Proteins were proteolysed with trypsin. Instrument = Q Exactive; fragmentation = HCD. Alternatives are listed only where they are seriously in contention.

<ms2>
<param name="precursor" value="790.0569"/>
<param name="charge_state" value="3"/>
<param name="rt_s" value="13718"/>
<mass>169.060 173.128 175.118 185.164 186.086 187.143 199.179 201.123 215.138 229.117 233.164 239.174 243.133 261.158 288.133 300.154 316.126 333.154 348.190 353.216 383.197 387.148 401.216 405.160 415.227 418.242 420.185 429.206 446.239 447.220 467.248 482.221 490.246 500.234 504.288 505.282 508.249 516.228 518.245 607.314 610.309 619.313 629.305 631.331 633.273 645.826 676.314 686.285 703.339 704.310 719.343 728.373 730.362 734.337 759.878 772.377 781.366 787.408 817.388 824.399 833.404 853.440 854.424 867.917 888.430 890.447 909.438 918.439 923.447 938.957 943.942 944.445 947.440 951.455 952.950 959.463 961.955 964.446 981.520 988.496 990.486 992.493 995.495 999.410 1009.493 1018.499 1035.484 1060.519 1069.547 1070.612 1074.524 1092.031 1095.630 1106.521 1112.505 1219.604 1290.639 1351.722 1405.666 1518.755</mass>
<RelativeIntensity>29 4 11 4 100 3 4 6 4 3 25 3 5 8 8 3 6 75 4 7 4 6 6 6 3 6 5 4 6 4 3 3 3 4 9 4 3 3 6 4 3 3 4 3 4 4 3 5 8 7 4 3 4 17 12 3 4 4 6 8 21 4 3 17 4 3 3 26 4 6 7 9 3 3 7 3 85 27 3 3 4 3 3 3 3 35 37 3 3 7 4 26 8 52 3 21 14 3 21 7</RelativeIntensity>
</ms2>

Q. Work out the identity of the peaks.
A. 169.060: b2-NH3; 173.128: int. IS-CO; 175.118: y1; 186.086: b2; 201.123: int. IS; 215.138: int. EI-CO; 229.117: int. ID; 233.164: int. FI-CO; 243.133: int. EI; 261.158: int. FI; 300.154: int. IDA; 316.126: b3-NH3; 333.154: b3; 348.190: int. FIS; 405.160: int. STSE; 418.242: a4; 446.239: b4; 504.288: y4; 518.245: y9++; 610.309: y11++; 619.313: y5; 645.826: y12++; 703.339: y13++; 734.337: y6; 759.878: y14++; 824.399: y15++; 833.404: y7; 867.917: y16++; 909.438: y17-H2O++; 918.439: y17++; 952.950: y18-H2O++; 961.955: y18++; 964.446: y8; 1009.493: y19-H2O++; 1018.499: y19++; 1035.484: y9; 1092.031: y20++; 1106.521: y10; 1219.604: y11; 1290.639: y12; 1405.666: y13; 1518.755: y14

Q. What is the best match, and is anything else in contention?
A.
1. GQFISTSEIDALAAMVS[Formyl]DSNKR, fairly confident, 90%

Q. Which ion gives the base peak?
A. The signal at m/z 186.086 is annotated b2: the first 2 residues (GQ), charge 1+.

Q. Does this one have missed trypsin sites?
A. Yes, 1; the enzyme did not cut after K21.

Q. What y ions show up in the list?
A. y1, y4, y5, y6, y7, y8, y9, y10, y11, y12, y13, y14, y15, y16, y17, y18, y19 and y20.

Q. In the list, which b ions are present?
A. b2, b3 and b4.